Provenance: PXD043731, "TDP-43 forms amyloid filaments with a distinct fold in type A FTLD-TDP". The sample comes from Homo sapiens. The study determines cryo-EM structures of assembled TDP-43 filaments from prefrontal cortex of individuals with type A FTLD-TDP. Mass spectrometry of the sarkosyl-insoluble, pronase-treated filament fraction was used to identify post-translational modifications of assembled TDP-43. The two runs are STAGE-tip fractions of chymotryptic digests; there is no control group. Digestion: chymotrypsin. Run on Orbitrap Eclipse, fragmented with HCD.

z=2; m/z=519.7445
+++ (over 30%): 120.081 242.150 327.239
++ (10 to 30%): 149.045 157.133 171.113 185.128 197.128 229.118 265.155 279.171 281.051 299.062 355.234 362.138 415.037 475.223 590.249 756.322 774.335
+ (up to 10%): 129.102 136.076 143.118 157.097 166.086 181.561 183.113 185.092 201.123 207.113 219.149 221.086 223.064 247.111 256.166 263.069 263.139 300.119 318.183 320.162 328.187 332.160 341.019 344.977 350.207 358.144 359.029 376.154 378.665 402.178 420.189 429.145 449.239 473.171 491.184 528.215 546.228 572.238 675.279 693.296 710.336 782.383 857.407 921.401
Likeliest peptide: VEVM[Oxidation]DPSFV
Confidence: 99%
Modifications: oxidation on M4 | Precursor error: +0.5 ppm | Bonds covered: 6 of 8 | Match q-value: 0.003 | Species: Homo sapiens | Cleavage: one end was not made by the enzyme | Order not fixed by the main ion series: V1-E2, P6-S7
Annotated peaks:
265.155 → y2
449.239 → y4
229.118 → b2
328.187 → b3
475.223 → b4
590.249 → b5
774.335 → b7
921.401 → b8
693.296 → y6-H2O
572.238 → b5-H2O
710.336 → b7-CH4SO
756.322 → b7-H2O
857.407 → b8-CH4SO
201.123 → a2
300.119 → internal DPS
332.160 → internal PSF
358.144 → internal EVM[Oxidation]-H2O
362.138 → internal VM[Oxidation]D
376.154 → internal EVM[Oxidation]
491.184 → internal EVM[Oxidation]D
120.081 → imm. F